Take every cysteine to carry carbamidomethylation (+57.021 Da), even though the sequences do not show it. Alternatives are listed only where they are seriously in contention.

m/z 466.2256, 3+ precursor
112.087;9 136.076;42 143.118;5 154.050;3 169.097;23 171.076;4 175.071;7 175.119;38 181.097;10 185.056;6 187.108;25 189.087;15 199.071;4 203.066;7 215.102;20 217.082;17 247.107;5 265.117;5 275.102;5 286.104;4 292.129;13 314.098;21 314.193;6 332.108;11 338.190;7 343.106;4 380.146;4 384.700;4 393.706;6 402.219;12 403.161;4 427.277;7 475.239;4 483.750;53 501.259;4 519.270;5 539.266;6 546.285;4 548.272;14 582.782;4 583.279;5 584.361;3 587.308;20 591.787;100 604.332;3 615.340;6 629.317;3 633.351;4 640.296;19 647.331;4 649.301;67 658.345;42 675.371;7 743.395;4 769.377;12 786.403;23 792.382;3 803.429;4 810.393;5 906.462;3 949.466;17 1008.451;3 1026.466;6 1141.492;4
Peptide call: VDSEYQACLRR, secure
Modifications: only the fixed ones
Theoretical neutral mass: 1395.6565 Da
Error: -1.1 ppm
Share of listed intensity explained: 82%
Stretches of unproven order: C8-R10
Assignments:
112.087;9(imm R-NH3) 136.076;42(imm Y) 143.118;5(?) 154.050;3(?) 169.097;23(?) 171.076;4(?) 175.071;7(DS-CO internal) 175.119;38(y1) 181.097;10(?) 185.056;6(DS-H2O internal) 187.108;25(a2) 189.087;15(SE-CO internal) 199.071;4(SE-H2O internal) 203.066;7(DS internal) 215.102;20(b2) 217.082;17(SE internal) 247.107;5(?) 265.117;5(?) 275.102;5(?) 286.104;4(?) 292.129;13(YQ internal) 314.098;21(DSE-H2O internal) 314.193;6(y2-NH3) 332.108;11(DSE internal) 338.190;7(y5^2) 343.106;4(?) 380.146;4(SEY internal) 384.700;4(?) 393.706;6(y6-NH3^2) 402.219;12(y6^2) 403.161;4(?) 427.277;7(y3-NH3) 475.239;4(y7-NH3^2) 483.750;53(y7^2) 501.259;4(ACLR internal) 519.270;5(?) 539.266;6(y8-H2O^2) 546.285;4(?) 548.272;14(y8^2) 582.782;4(y9-H2O^2) 583.279;5(y9-NH3^2) 584.361;3(?) 587.308;20(y4-NH3) 591.787;100(y9^2) 604.332;3(y4) 615.340;6(?) 629.317;3(?) 633.351;4(?) 640.296;19(y10-H2O^2) 647.331;4(?) 649.301;67(y10^2) 658.345;42(y5-NH3) 675.371;7(y5) 743.395;4(?) 769.377;12(?) 786.403;23(y6-NH3) 792.382;3(?) 803.429;4(y6) 810.393;5(?) 906.462;3(?) 949.466;17(y7-NH3) 1008.451;3(?) 1026.466;6(?) 1141.492;4(?)

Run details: Recorded for this sample: run type: standard. MS/MS fragmentation: HCD. These are synthetic peptides, not a digest.